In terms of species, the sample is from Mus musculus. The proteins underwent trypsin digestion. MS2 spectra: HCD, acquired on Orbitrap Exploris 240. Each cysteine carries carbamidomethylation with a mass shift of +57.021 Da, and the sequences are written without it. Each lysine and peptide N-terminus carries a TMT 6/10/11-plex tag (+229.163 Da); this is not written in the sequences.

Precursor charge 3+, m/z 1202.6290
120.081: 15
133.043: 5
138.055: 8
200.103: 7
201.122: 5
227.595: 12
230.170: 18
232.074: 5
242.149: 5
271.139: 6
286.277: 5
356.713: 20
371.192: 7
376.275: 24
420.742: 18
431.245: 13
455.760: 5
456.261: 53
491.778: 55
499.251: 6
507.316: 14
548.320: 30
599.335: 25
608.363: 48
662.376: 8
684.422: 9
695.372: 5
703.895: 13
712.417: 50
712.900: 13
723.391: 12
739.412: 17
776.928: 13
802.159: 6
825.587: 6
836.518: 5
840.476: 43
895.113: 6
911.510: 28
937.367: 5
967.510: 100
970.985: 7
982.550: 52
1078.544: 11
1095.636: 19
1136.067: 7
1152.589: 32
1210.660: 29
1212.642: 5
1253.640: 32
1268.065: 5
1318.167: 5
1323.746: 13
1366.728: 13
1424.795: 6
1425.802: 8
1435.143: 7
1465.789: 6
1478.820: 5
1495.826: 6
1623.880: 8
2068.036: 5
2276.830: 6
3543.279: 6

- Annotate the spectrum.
  376.28 → y1 +K
507.32 → y2 +M
608.36 → y3 +T
723.39 → y4 +D
967.51 → y6 +PF
1152.59 → y8 +GQ
1253.64 → y9 +T
1366.73 → y10 +L
1465.79 → y11 +V
431.25 → b2 +SN
599.34 → b4 +PA
712.42 → b5 +I
840.48 → b6 +Q
911.51 → b7 +A
982.55 → b8 +A
1095.64 → b9 +I
1210.66 → b10 +D
1323.75 → b11 +L
1424.80 → b12 +T
1495.83 → b13 +A
1623.88 → b15 +GA
1078.54 → y7-NH3
684.42 → a5
200.10 → int QA
232.07 → int AC
242.15 → int IQ
271.14 → int QAA
371.19 → int AAID
120.08 → Imm-F
133.04 → Imm-C(cam)
230.17 → intact tag
1425.80 → b12 13C

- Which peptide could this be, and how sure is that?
  SNPAIQAAIDLTAGAAGGTACVLTGQPFDTMK - 99%

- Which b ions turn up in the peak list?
  b2, b4, b5, b6, b7, b8, b9, b10, b11, b12, b13 and b15.

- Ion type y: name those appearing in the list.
  y1, y2, y3, y4, y6, y8, y9, y10 and y11.

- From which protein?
  Mitochondrial ornithine transporter 1 (Slc25a15, Q9WVD5), residues 3 to 34.

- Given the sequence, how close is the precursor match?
  The error is +0.5 ppm relative to the theoretical m/z of 1202.6284.